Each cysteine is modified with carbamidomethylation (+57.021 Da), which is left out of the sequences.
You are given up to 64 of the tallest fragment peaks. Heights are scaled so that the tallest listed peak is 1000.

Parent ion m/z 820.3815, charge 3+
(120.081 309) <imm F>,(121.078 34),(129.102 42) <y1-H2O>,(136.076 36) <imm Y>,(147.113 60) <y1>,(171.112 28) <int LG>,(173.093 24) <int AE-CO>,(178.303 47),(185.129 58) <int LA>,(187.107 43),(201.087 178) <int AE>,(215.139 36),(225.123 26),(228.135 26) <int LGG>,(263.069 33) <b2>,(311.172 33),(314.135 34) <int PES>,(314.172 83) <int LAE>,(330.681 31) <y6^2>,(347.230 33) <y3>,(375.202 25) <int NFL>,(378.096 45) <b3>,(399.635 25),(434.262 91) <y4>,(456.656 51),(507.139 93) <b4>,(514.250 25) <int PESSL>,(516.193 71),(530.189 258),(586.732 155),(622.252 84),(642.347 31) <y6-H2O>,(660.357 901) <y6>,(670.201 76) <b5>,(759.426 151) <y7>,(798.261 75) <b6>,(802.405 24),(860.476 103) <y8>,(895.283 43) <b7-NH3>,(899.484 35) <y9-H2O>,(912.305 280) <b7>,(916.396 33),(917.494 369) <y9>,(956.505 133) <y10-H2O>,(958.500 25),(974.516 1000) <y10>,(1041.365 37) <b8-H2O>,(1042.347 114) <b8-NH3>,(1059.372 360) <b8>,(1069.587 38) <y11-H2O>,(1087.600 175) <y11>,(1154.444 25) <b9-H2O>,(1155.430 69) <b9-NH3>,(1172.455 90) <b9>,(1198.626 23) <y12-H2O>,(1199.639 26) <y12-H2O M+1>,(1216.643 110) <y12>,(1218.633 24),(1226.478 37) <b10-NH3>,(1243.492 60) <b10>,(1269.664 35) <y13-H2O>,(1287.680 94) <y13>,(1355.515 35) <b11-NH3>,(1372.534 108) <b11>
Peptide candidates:
1. M[Oxidation]DDEYQNFLAELGGTVPESSLK | 99%
PTMs: oxidation on M1; Error: +0.7 ppm; Matched intensity: 86%; Bonds covered: 18 of 21

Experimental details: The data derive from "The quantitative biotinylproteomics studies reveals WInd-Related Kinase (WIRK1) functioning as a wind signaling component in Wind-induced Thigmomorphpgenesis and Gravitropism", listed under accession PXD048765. The sample comes from Arabidopsis thaliana. Data were collected on Orbitrap Fusion Lumos.